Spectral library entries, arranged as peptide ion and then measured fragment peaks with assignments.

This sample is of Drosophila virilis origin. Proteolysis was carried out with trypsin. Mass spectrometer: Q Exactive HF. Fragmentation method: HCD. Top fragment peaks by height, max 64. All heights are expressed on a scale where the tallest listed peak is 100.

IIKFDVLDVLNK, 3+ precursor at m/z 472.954
103.022 15
108.737 15
129.103 100 y1-H2O
134.993 13
141.263 12
147.112 10 y1
160.042 13
164.710 12
178.054 35
187.108 12
193.325 10
199.180 19 a2
217.612 18
234.059 14
244.029 14
261.155 54 y2
273.739 11
281.045 12
303.443 72
328.188 20 int DVL
351.611 12
374.240 46 y3
391.196 14 int KFD
490.267 39 int KFDV
570.044 11
588.335 66 y5
607.234 11
685.278 12
701.425 12 y6
716.436 20 b6
844.766 12
1062.596 12 y9
P(correct): 99%